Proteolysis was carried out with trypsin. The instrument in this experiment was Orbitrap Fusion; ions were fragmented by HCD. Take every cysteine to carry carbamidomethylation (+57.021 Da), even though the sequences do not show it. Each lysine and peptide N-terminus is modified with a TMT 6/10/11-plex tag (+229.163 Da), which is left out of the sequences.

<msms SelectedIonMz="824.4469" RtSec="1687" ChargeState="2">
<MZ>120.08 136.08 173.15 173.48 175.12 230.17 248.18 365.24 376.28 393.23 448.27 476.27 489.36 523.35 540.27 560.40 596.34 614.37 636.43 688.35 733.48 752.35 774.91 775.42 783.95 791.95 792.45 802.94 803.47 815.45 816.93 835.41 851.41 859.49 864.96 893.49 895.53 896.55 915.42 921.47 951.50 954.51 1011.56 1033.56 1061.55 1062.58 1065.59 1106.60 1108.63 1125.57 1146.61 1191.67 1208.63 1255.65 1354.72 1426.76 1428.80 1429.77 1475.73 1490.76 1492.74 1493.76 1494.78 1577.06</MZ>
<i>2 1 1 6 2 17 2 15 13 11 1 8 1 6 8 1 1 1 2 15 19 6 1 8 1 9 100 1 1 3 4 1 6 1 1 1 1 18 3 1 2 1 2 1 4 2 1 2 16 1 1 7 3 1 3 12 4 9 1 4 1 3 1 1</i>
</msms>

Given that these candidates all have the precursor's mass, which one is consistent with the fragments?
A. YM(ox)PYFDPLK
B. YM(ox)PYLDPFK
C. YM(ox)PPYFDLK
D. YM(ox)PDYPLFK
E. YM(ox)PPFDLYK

Answer: D
A count of matched b and y ions gives 7 for A, 8 for B, 7 for C, 12 for D and 6 for E.

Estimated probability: 99%
Marked peaks: {"immonium F": 120.08, "immonium Y": 136.08, "intact tag": 230.17, "a(1)": 365.24, "y(1)": 376.28, "b(1)": 393.23, "b(2)-CH4SO": 476.27, "y(2)": 523.35, "b(2)": 540.27, "y(3)": 636.43, "b(4)-CH4SO": 688.35, "y(4)": 733.48, "b(4)": 752.35, "p-CH4SO(2+)": 792.45, "p-H2O(2+)": 815.45, "b(5)-CH4SO": 851.41, "y(5)": 896.55, "b(5)": 915.42, "y(6)": 1011.56, "b(7)-CH4SO": 1061.55, "y(7)": 1108.63, "y(8)-CH4SO": 1191.67, "y(8)": 1255.65}